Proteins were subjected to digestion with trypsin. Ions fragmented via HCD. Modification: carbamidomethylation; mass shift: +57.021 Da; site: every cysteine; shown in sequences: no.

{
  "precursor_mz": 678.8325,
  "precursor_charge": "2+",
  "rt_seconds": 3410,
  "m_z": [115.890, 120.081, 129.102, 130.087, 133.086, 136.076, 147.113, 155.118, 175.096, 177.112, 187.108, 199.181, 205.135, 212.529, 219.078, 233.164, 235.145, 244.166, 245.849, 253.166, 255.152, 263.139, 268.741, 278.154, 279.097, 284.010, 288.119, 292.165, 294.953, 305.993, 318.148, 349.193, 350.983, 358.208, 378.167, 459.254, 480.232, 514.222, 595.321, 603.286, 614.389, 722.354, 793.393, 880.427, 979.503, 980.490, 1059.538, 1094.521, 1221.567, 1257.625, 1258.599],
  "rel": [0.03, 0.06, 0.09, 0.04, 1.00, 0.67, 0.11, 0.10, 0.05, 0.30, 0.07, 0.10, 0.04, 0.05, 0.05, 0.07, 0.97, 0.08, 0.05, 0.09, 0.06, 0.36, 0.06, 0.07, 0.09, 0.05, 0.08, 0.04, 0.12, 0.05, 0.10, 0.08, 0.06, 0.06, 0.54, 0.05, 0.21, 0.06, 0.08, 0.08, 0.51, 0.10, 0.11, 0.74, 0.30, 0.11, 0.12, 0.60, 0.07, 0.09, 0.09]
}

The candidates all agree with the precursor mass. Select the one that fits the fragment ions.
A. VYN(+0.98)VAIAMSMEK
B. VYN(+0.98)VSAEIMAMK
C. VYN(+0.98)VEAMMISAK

B. Matched b and y fragment ions: 6 for A, 11 for B and 6 for C.

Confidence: 0.99
Annotation: y1-H2O = 129.10; y1-NH3 = 130.09; imm(Y) = 136.08; y1 = 147.11; internal VS = 187.11; a2 = 235.15; b2 = 263.14; y2 = 278.15; internal YN(+0.98) = 279.10; internal SAE = 288.12; y3 = 349.19; b3 = 378.17; y4 = 480.23; y6 = 722.35; y7 = 793.39; y8 = 880.43; y9 = 979.50; y10 = 1094.52